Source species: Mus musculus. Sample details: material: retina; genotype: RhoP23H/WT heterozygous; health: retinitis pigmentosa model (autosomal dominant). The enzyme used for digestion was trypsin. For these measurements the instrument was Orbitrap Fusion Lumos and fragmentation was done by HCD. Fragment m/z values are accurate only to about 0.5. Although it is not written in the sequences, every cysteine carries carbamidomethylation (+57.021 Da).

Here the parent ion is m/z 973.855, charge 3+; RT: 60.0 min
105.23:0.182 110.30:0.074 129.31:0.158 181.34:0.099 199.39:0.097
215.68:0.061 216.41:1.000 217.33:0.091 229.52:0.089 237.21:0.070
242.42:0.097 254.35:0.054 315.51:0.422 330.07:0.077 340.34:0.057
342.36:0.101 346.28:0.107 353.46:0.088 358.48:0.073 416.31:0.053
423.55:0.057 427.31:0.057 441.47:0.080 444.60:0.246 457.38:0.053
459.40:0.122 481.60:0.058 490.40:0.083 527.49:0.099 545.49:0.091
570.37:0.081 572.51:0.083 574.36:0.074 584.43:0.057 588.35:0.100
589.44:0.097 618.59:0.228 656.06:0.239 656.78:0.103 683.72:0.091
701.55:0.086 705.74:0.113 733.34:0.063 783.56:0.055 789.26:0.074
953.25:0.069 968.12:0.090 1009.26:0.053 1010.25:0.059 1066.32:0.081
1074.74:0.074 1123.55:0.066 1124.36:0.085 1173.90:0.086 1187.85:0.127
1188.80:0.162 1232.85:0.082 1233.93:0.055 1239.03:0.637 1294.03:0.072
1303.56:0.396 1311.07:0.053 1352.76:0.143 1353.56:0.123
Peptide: no confident match